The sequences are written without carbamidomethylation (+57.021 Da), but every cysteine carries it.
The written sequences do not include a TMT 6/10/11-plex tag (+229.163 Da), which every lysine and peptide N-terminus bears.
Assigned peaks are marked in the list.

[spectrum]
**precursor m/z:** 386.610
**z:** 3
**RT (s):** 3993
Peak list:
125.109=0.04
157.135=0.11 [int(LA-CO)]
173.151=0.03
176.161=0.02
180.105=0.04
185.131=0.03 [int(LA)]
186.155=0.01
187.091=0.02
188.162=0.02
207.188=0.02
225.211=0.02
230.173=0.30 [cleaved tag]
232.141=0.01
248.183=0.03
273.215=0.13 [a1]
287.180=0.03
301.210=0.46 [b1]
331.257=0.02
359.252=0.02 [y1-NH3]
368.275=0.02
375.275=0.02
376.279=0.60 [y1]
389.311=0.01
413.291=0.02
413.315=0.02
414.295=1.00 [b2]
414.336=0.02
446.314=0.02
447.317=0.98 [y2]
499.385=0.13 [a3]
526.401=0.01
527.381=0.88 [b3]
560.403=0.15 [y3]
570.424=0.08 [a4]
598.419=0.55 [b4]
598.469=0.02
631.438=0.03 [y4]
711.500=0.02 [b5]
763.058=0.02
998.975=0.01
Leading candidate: ALLALAK (near certain, 99%)
PTMs: only the fixed ones
Elemental formula: C49[13C]8H102N10[15N]2O12
Calculated monoisotopic mass: 1156.7949 Da
Share of listed intensity explained: 91%
Bond coverage: 6 of 6
Measured neutral mass: 1156.808 Da

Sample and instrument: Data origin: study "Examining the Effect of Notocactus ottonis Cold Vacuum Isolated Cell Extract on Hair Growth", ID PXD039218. Sample details: organism: Mus musculus; material: skin; treatment: vehicle (propylene glycol, ethanol, water); time: 1 week; fraction: 4. The digesting enzyme was trypsin. Data were collected with HCD fragmentation on Q Exactive.